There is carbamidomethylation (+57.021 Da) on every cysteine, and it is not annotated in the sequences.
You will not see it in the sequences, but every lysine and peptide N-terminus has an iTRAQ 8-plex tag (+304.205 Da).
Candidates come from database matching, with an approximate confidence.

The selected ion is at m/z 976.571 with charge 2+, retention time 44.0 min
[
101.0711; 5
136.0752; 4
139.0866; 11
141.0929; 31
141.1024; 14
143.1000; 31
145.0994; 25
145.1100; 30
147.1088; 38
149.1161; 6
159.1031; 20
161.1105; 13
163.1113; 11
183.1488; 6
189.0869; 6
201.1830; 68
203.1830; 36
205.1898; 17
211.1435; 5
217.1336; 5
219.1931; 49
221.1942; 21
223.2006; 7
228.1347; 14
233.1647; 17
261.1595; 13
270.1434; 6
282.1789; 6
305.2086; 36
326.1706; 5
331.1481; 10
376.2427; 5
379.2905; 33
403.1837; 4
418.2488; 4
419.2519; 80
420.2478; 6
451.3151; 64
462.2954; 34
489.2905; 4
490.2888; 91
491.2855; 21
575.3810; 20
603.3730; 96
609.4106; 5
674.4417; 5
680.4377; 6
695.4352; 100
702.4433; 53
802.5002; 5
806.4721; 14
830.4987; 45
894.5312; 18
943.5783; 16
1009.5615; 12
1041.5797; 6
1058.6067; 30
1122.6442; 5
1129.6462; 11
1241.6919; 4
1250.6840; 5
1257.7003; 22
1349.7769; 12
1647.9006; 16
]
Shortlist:
1) NAIVQIDAQPFK | confident
Modified residues: only the fixed ones
Theoretical neutral mass: 1951.1352 Da
Matched intensity: 56%
Bonds covered: 10 of 11
Order not fixed by the main ion series: P10-F11
What each peak is:
[
101.0711; 5 [imm Q]
136.0752; 4 [?]
139.0866; 11 [?]
141.0929; 31 [?]
141.1024; 14 [?]
143.1000; 31 [?]
145.0994; 25 [?]
145.1100; 30 [?]
147.1088; 38 [?]
149.1161; 6 [?]
159.1031; 20 [?]
161.1105; 13 [?]
163.1113; 11 [?]
183.1488; 6 [?]
189.0869; 6 [?]
201.1830; 68 [?]
203.1830; 36 [?]
205.1898; 17 [?]
211.1435; 5 [?]
217.1336; 5 [?]
219.1931; 49 [?]
221.1942; 21 [?]
223.2006; 7 [?]
228.1347; 14 [internal VQ]
233.1647; 17 [?]
261.1595; 13 [?]
270.1434; 6 [?]
282.1789; 6 [?]
305.2086; 36 [cleaved tag]
326.1706; 5 [?]
331.1481; 10 [?]
376.2427; 5 [?]
379.2905; 33 [?]
403.1837; 4 [?]
418.2488; 4 [?]
419.2519; 80 [b1]
420.2478; 6 [?]
451.3151; 64 [y1]
462.2954; 34 [a2]
489.2905; 4 [?]
490.2888; 91 [b2]
491.2855; 21 [?]
575.3810; 20 [a3]
603.3730; 96 [b3]
609.4106; 5 [?]
674.4417; 5 [a4]
680.4377; 6 [?]
695.4352; 100 [y3]
702.4433; 53 [b4]
802.5002; 5 [a5]
806.4721; 14 [y4-NH3]
830.4987; 45 [b5]
894.5312; 18 [y5]
943.5783; 16 [b6]
1009.5615; 12 [y6]
1041.5797; 6 [b7-NH3]
1058.6067; 30 [b7]
1122.6442; 5 [y7]
1129.6462; 11 [b8]
1241.6919; 4 [?]
1250.6840; 5 [y8]
1257.7003; 22 [b9]
1349.7769; 12 [y9]
1647.9006; 16 [?]
]

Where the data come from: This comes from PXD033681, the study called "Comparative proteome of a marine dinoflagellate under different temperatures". The sample analysed here came from Prorocentrum donghaiense. Conditions of this sample: material: cells; medium: K medium in filtered seawater (30 psu); itraq mix: 19, 22, 25 and 28 °C, two biological replicates each. Enzyme used for proteolysis: trypsin. Precursors were fragmented using HCD; instrument: Q Exactive.